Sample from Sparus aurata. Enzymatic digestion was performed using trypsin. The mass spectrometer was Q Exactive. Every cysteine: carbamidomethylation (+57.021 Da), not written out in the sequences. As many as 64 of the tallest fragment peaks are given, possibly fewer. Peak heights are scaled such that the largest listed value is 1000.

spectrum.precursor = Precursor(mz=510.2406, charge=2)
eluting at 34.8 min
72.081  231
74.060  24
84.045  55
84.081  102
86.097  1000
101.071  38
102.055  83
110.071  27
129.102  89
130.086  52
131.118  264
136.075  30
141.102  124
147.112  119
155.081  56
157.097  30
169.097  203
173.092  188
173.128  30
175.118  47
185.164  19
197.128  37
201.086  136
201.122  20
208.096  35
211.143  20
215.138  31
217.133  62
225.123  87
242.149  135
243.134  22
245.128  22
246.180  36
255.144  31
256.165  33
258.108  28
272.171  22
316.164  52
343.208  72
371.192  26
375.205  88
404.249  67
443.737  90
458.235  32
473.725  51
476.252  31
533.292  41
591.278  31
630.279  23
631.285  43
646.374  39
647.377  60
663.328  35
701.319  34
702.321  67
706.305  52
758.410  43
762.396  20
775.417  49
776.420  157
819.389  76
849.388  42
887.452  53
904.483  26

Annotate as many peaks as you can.
y1 +K at 147.112 | y3 +PM at 375.205 | y4 +T at 476.252 | y5 +D at 591.278 | y6 +D at 706.305 | y7 +L at 819.389 | b2 +AE at 201.086 | y1-H2O at 129.102 | y1-NH3 at 130.086 | a2 at 173.092 | immonium T at 74.060 | immonium E-H2O at 84.045 | immonium K-NH3 at 84.081 | immonium L/I at 86.097 | immonium E at 102.055

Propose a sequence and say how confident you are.
AELDDTPMK
Estimated confidence: 99%
Probably co-isolated: LQELEGTVK/2 at m/z 508.78, with b2 at 242.149 | y2 at 246.180 | b3 at 371.192 | y4 at 404.249 | y5 at 533.292 | y6 at 646.374 | y7 at 775.417